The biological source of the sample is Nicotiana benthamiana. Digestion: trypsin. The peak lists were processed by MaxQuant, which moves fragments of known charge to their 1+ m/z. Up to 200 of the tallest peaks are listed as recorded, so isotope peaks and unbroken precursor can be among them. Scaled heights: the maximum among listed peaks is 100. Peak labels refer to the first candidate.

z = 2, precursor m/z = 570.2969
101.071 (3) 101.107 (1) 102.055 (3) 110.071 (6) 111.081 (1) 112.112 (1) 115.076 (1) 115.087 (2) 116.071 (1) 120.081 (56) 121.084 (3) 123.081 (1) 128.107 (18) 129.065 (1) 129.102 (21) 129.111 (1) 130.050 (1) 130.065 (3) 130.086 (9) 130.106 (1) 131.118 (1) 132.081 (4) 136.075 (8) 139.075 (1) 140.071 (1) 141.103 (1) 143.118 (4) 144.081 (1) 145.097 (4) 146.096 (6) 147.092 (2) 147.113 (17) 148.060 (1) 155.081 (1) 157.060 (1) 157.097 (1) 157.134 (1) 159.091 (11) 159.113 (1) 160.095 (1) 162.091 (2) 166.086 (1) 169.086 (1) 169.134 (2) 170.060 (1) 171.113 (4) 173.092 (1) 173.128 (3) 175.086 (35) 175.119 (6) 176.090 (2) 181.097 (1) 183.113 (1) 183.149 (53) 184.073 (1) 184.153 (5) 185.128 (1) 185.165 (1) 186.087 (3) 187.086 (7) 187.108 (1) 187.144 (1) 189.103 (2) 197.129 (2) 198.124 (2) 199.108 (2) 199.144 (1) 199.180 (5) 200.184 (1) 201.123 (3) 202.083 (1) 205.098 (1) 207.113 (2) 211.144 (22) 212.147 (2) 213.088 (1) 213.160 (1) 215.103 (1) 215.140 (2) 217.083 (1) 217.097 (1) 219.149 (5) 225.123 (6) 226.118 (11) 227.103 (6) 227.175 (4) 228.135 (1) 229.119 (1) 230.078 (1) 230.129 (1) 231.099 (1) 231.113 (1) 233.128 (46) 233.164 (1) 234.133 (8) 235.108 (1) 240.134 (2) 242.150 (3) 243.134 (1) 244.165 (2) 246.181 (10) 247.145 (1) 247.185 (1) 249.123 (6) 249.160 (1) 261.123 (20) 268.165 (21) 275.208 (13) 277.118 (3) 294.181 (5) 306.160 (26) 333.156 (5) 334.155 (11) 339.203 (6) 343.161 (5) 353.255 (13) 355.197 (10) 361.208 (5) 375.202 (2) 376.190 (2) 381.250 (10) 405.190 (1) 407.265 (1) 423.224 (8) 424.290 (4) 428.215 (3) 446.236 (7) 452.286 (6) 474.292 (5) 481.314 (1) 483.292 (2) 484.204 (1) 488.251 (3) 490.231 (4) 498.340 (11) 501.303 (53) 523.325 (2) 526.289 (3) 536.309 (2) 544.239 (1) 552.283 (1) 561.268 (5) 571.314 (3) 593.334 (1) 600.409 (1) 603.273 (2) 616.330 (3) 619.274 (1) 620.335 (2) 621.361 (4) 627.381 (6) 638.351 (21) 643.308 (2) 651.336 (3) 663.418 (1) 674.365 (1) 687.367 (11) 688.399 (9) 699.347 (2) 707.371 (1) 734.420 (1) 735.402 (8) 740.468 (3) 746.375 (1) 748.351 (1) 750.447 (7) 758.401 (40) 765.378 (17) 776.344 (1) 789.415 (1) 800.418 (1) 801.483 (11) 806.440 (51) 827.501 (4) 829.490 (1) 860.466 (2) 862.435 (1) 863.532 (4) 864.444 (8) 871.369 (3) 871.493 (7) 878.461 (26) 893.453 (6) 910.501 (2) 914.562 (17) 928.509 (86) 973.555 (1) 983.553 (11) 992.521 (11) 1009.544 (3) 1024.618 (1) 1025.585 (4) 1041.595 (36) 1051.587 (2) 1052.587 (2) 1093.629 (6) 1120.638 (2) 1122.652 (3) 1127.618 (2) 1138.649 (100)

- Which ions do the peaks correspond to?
  147.11	y1 +K
246.18	y2 +V
361.21	y3 +D
474.29	y4 +L
621.36	y5 +F
735.40	y6 +N
806.44	y7 +A
992.52	y8 +W
334.16	b2 +FW
405.19	b3 +A
129.10	y1-H2O
130.09	y1-NH3
789.42	y7-NH3
488.25	y8-NH3++
306.16	a2
101.11	immonium K
120.08	immonium F
159.09	immonium W
121.08	immonium F 13C
160.10	immonium W 13C
247.19	y2 13C

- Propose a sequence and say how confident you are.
  FWANFLDVK [0.99]

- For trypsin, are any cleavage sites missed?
  Zero.

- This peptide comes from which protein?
  Probable glutathione S-transferase (LOC104237293, A0A1U7XJ87, Nicotiana sylvestris), residues 95 to 103; it is shared, with other genes numbering 6.